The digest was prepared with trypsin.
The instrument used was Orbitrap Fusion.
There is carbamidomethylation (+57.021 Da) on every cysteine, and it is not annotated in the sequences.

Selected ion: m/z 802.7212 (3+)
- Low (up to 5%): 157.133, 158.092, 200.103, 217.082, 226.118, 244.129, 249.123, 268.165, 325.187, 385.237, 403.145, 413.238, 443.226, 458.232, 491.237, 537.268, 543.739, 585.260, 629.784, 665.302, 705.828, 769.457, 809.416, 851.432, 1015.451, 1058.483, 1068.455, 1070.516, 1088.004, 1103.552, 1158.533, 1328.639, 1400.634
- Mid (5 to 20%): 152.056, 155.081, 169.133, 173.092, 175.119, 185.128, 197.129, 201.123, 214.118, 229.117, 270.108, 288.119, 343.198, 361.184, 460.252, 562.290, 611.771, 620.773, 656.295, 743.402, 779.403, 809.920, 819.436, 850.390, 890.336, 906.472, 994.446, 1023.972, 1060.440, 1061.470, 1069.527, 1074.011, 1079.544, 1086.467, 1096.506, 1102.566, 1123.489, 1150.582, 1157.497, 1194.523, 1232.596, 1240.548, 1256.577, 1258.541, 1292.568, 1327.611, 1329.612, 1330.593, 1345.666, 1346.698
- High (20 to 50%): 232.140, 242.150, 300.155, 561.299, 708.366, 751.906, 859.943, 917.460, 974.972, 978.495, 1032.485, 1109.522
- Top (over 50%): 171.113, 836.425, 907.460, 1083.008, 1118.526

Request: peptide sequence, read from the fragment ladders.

Precursor (3+) at m/z 802.7212: neutral mass 2405.142 Da.

The y series is read from the C-terminus and starts from water plus a proton (19.018):
y1 175.119: +156.101 = R
y2 232.140: +57.021 = G
y3 361.184: +129.044 = E
y4 460.252: +99.068 = V
y5 561.299: +101.047 = T
y6 708.366: +147.067 = F
y7 779.403: +71.037 = A
y8 836.425: +57.022 = G
y9 907.460: +71.035 = A
y10 978.495: +71.035 = A
y11 1079.544: +101.049 = T
y12 1150.582: +71.038 = A
y14 1346.698: +196.116 = a gap that may be P + V (this step gives no order)
End of the y ladder to MH+: 1059.45 = a gap, not read here

b ladder, read from the N-terminal end, beginning with a proton (1.007):
b2 171.113: +170.106 = a gap that may be A + V, or G + L/I (this step gives no order)
b3 242.150: +71.037 = A
b4 343.198: +101.048 = T
b 1060.440: +717.242 = a gap, not read here
b 1157.497: +97.057 = P
b 1256.577: +99.080 = V
b 1327.611: +71.034 = A

That gives [170.106]AT[717.242]PVATAAGAFTVEGR; these steps do not settle the rest.

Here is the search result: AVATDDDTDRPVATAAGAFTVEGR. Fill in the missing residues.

Gap 170.106 -> AV (170.106)
Gap 717.242 -> DDDTDR (717.257)
Whole peptide: calculated 2405.146 Da, measured 2405.142.

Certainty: confident
Fragment ions:
| m/z | ion |
|---|---|
| 155.08 | internal-AT-H2O |
| 158.09 | y(1)-NH3 |
| 169.13 | internal-PV-CO |
| 171.11 | b(2) |
| 173.09 | internal-AT |
| 175.12 | y(1) |
| 197.13 | internal-PV |
| 200.10 | internal-AAG |
| 201.12 | internal-TV |
| 217.08 | internal-TD |
| 226.12 | internal-ATA-H2O |
| 229.12 | internal-VE |
| 232.14 | y(2) |
| 242.15 | b(3) |
| 244.13 | internal-ATA |
| 249.12 | internal-FT |
| 268.17 | internal-PVA |
| 270.11 | internal-ATD-H2O |
| 288.12 | internal-ATD |
| 325.19 | b(4)-H2O |
| 343.20 | b(4) |
| 361.18 | y(3) |
| 403.15 | internal-ATDD |
| 443.23 | y(4)-NH3 |
| 460.25 | y(4) |
| 561.30 | y(5) |
| 705.83 | b(14)-H2O^2 |
| 708.37 | y(6) |
| 743.40 | y(15)-NH3^2 |
| 751.91 | y(15)^2 |
| 779.40 | y(7) |
| 809.42 | y(16)^2 |
| 809.92 | y(16)^2 13C |
| 836.43 | y(8) |
| 851.43 | y(17)-NH3^2 |
| 859.94 | y(17)^2 |
| 907.46 | y(9) |
| 917.46 | y(18)^2 |
| 974.97 | y(19)^2 |
| 978.50 | y(10) |
| 1023.97 | y(20)-NH3^2 |
| 1032.49 | y(20)^2 |
| 1060.44 | b(10) |
| 1074.01 | y(21)-H2O^2 |
| 1079.54 | y(11) |
| 1083.01 | y(21)^2 |
| 1088.00 | b(22)^2 |
| 1109.52 | y(22)-H2O^2 |
| 1118.53 | y(22)^2 |
| 1150.58 | y(12) |
| 1157.50 | b(11) |
| 1256.58 | b(12) |
| 1327.61 | b(13) |
| 1346.70 | y(14) |